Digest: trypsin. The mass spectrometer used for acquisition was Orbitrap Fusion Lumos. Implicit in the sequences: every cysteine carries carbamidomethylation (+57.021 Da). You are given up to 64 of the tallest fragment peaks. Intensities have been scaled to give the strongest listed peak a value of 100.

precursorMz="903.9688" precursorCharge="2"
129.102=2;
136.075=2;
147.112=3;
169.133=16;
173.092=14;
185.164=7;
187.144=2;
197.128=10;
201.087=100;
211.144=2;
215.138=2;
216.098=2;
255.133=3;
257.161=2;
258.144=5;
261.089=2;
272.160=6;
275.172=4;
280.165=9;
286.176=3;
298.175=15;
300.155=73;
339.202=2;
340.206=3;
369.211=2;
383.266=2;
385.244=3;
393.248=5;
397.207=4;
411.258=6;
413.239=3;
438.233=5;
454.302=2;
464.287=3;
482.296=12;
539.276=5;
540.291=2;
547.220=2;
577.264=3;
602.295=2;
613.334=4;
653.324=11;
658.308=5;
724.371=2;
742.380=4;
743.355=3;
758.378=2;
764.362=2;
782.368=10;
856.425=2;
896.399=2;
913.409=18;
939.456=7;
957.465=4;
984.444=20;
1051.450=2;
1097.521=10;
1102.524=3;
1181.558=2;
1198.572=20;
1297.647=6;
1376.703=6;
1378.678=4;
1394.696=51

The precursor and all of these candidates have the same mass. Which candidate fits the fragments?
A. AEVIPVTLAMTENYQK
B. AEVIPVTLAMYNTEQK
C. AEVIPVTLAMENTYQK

C, i.e. AEVIPVTLAMENTYQK.

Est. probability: 0.99
Fragment matches: {"147.112": "y1", "275.172": "y2", "438.233": "y3", "539.276": "y4", "653.324": "y5", "782.368": "y6", "913.409": "y7", "984.444": "y8", "1097.521": "y9", "1198.572": "y10", "1297.647": "y11", "1394.696": "y12", "201.087": "b2", "300.155": "b3", "413.239": "b4", "129.102": "y1-H2O", "257.161": "y2-H2O", "258.144": "y2-NH3", "764.362": "y6-H2O", "1181.558": "y10-NH3", "173.092": "a2", "272.160": "a3", "385.244": "a4", "169.133": "internal-PV-CO", "187.144": "internal-TL-CO", "197.128": "internal-PV", "211.144": "internal-IP", "215.138": "internal-TL", "216.098": "internal-NT", "261.089": "internal-ME", "280.165": "internal-PVT-H2O", "286.176": "internal-TLA", "298.175": "internal-PVT", "411.258": "internal-IPVT", "482.296": "internal-PVTLA", "613.334": "internal-PVTLAM", "136.075": "imm(Y)"}